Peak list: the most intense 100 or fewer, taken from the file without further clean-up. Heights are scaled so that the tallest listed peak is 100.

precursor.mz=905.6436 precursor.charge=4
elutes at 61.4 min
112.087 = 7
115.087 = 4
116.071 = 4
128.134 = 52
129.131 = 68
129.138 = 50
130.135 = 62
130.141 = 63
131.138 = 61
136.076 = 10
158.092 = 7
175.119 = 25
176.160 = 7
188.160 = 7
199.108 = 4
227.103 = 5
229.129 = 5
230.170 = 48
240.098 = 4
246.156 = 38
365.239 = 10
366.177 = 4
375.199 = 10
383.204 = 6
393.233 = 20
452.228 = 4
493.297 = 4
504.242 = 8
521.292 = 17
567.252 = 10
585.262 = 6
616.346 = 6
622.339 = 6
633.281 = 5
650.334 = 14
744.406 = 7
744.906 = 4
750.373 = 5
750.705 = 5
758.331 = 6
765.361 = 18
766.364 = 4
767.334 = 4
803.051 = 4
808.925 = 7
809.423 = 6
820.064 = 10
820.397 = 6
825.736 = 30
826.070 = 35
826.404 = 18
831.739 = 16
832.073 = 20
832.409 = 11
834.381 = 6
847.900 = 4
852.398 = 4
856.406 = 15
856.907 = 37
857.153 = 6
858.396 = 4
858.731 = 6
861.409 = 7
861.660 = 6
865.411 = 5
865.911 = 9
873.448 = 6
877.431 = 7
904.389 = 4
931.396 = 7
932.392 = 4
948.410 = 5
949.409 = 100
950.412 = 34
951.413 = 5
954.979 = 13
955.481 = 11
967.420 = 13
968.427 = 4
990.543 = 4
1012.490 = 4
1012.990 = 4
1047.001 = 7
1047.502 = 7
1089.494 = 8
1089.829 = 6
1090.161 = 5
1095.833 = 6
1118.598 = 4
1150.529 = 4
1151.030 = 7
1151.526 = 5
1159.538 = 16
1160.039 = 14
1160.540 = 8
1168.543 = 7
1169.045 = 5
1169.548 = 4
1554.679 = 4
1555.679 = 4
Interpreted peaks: 175.119 (y1); 246.156 (y2); 375.199 (y3); 504.242 (y4); 633.281 (y5); 990.543 (y6); 1118.598 (y7); 616.346 (y8^2+); 744.406 (y10^2+); 808.925 (y11^2+); 873.448 (y12^2+); 954.979 (y13^2+); 1012.490 (y14^2+); 858.396 (y18^3+); 393.233 (b1); 521.292 (b2); 650.334 (b3); 765.361 (b4); 158.092 (y1-17); 229.129 (y2-17); 1047.001 (y15-98^2+); 834.381 (b5-98); 949.409 (b6-98); 365.239 (a1); 493.297 (a2); 622.339 (a3); 199.108 (internal-PE-28); 227.103 (internal-PE); 383.204 (internal-PER); 112.087 (imm(R-17)); 136.076 (imm(Y)); 230.170 (intact tag); 128.134 (reporter ion); 129.131 (reporter ion); 129.138 (reporter ion); 130.135 (reporter ion); 130.141 (reporter ion); 131.138 (reporter ion); 744.906 (y10^2+ M+1); 766.364 (b4 M+1); 809.423 (y11^2+ M+1); 858.731 (y18^3+ M+1); 950.412 (b6-98 M+1); 951.413 (b6-98 M+2); 955.481 (y13^2+ M+1); 1012.990 (y14^2+ M+1); 1047.502 (y15-98^2+ M+1)
Proposed peptide: [+229.1629]-YQEDS[+79.9663]DPERS[+79.9663]DYEEQQLQK[+229.1629]EEEAR (confidence 55%) / [+229.1629]-YQEDSDPERS[+79.9663]DY[+79.9663]EEQQLQK[+229.1629]EEEAR (confidence 40%)
Protein: RNA demethylase ALKBH5 (ALKBH5, Q6P6C2) | Protein positions: 60-83

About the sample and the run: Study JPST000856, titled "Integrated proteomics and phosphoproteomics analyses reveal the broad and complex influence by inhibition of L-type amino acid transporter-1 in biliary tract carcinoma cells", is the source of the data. Source species: Homo sapiens. Sample conditions: strain: KKU-100; material: biliary tract cancer cells; extract: IMAC phosphopeptide enrichment. Peptides were generated by digestion with trypsin. The measurements were made on Q Exactive.